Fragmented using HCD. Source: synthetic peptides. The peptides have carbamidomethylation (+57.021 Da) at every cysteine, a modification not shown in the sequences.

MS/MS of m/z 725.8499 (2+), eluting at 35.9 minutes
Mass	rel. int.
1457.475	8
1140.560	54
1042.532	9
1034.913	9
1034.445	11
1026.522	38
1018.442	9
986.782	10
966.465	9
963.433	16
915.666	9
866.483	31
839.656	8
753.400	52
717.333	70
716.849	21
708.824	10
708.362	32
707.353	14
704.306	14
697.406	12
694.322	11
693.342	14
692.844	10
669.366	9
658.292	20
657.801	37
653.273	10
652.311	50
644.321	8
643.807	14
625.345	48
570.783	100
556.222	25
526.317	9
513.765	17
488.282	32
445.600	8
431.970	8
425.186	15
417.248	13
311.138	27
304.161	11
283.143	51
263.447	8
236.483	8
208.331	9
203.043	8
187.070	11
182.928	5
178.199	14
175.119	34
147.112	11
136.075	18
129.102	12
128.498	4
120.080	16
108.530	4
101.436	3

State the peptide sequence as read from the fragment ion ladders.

The 2+ precursor at m/z 725.8499 corresponds to a neutral mass of 1449.685 Da.

The y series is read from the C-terminus and starts from water plus a proton (19.018):
y1 175.119: +156.101 = R
y2 304.161: +129.042 = E
y3 417.248: +113.087 = L/I
y4 488.282: +71.034 = A
y5 625.345: +137.063 = H
y6 753.400: +128.055 = Q
y7 866.483: +113.083 = L/I
y8 1026.522: +160.039 = C(+57.02)
y9 1140.560: +114.038 = N
Remaining mass between the last y ion and MH+: 310.13 = a gap that fits F + Y (order open)

b ladder (N-terminus first), start = proton (1.007):
b2 311.138: +310.131 = a gap that fits F + Y (order open)
b3 425.186: +114.048 = N
b(n) 963.433: +538.247 = a gap that this step does not resolve

So far the sequence reads <gap 310.131>NCLQHALER, with masses in place of the unread parts. L stands for leucine or isoleucine, which have the same mass.

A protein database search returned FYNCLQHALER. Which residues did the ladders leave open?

The gap of 310.131 is FY, calculated 310.132.
Peptide mass: 1449.682 Da (calculated).

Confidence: 99%
Peaks accounted for: 175.119 = y1 +R, 304.161 = y2 +E, 417.248 = y3 +L, 488.282 = y4 +A, 625.345 = y5 +H, 753.400 = y6 +Q, 866.483 = y7 +L, 1026.522 = y8 +C, 513.765 = y8^2, 1140.560 = y9 +N, 570.783 = y9^2, 652.311 = y10^2 +Y, 311.138 = b2 +FY, 425.186 = b3 +N, 963.433 = b7, 1034.445 = b8 +A, 643.807 = y10-NH3^2, 283.143 = a2, 716.849 = p-H2O^2, 717.333 = p-NH3^2, 120.080 = imm F, 136.075 = imm Y